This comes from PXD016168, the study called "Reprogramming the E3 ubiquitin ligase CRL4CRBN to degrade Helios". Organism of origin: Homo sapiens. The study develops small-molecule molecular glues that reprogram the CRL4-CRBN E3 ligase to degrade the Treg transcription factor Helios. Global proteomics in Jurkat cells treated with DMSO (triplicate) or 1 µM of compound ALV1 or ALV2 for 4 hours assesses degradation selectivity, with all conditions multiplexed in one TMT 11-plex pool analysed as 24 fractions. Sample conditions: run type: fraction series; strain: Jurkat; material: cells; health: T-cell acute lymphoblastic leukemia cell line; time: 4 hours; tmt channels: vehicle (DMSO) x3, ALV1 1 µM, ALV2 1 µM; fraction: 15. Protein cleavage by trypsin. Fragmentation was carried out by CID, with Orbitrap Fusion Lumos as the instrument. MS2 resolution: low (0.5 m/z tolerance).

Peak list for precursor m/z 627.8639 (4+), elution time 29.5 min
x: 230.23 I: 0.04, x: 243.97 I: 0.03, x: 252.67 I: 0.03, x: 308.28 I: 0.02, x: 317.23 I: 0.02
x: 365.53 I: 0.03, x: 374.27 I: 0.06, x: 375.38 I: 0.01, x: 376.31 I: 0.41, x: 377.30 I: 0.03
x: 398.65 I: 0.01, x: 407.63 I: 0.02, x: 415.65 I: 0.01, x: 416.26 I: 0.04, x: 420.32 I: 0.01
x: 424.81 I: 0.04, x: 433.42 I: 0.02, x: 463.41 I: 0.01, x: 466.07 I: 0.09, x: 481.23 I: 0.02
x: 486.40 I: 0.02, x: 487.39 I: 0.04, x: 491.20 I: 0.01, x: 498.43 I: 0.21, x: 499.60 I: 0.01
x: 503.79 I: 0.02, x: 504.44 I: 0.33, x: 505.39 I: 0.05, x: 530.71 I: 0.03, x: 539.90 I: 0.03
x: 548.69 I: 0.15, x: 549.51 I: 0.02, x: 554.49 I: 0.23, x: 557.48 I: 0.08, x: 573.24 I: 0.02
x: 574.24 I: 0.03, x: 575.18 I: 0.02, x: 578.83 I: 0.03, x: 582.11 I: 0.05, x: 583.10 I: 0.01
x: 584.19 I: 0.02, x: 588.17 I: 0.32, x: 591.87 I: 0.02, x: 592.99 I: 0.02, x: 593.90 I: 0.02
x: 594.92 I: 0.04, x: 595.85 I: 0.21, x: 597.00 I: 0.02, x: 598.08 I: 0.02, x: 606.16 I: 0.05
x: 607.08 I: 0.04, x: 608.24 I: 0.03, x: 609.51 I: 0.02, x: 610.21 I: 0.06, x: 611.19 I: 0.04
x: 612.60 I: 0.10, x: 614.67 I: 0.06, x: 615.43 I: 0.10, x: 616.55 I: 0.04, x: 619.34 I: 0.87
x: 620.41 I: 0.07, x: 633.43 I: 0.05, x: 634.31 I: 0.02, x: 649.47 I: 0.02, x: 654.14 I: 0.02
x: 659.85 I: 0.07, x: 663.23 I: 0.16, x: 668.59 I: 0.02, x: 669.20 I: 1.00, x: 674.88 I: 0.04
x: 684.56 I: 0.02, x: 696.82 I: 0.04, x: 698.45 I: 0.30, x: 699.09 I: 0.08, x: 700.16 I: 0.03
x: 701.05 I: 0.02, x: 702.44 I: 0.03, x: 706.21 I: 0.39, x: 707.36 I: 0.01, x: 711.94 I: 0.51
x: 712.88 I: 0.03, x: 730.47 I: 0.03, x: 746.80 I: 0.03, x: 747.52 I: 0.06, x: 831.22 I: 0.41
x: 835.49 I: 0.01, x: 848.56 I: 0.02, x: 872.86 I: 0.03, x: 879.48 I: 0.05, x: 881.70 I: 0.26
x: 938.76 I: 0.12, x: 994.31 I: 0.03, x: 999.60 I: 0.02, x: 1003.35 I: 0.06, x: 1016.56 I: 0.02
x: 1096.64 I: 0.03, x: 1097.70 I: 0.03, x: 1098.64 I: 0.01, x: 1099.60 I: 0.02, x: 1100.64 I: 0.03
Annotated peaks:
376.31 → y1 +K(tmt)
504.44 → y2 +Q
633.43 → y3 +E
747.52 → y4 +N
848.56 → y5 +T
557.48 → y8(2+) +PPA
663.23 → b8(2+)
698.45 → b9(2+) +A
466.07 → b9(3+)
498.43 → b10(3+) +P
831.22 → b12(2+) +PA
554.49 → b12(3+)
881.70 → b13(2+) +T
588.17 → b13(3+)
938.76 → b14(2+) +N
669.20 → b15(3+) +E
711.94 → b16(3+) +Q
615.43 → y3-H2O
377.30 → y1 13C
505.39 → y2 13C
616.55 → y3-H2O 13C
634.31 → y3 13C
Suggested sequence: (tmt)-RK(tmt)PPAMGQAPPATNEQK(tmt)
Estimated confidence: 99%
Close rivals: none found
Elemental formula: C101[13C]12H189N28[15N]3O30S | Calculated monoisotopic mass: 2507.4251 Da | Error: +0.6 ppm | Share of listed intensity explained: 55% | Cleavages seen: 8 of 16 | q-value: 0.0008 | Protein's organism: Homo sapiens | Precursor neutral mass: 2507.426 Da